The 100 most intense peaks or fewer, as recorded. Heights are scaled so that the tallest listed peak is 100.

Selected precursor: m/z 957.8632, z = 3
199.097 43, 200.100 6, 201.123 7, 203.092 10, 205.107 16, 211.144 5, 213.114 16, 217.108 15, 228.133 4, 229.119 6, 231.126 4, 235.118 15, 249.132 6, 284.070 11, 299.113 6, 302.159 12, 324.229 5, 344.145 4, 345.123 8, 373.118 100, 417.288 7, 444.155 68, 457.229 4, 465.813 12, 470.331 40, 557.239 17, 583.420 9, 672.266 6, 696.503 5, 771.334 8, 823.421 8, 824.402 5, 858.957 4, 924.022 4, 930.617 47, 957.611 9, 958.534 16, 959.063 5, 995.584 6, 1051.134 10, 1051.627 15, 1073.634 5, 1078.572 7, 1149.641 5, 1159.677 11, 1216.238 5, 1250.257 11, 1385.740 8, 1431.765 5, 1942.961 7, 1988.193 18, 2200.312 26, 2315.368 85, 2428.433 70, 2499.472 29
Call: C[+39.9949]SAAALDVLANVFRDELLPHLLPLLK
Estimated probability: 40%
Runners-up: something else (confidence 60%)
Measured neutral mass: 2870.568 Da
Marked peaks: b4 = 373.118; y20 = 2315.368; y21 = 2428.433; b5 = 444.155; y8 = 930.617; y4 = 470.331; y22 = 2499.472; y19 = 2200.312; y17 = 1988.193; b6 = 557.239; y18^2+ M+1 = 1051.627; internal-PH = 235.118; y8^2+ = 465.813; b3-H2O = 284.070; y18^2+ = 1051.134; y5 = 583.420; a4 = 345.123; b8 = 771.334; internal-LD-CO = 201.123; y7^2+ = 417.288; b7 = 672.266; internal-LD = 229.119; internal-LP = 211.144; internal-LLP = 324.229; y6 = 696.503

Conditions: The sample was obtained from Danio rerio. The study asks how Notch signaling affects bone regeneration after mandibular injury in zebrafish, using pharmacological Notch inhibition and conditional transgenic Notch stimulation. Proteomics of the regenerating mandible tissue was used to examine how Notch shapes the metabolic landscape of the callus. Conditions of this sample: material: regenerating mandible tissue. The protease here was trypsin. Note that the instrument was Q Exactive HF. Note that fragments of known charge are reported as if singly charged.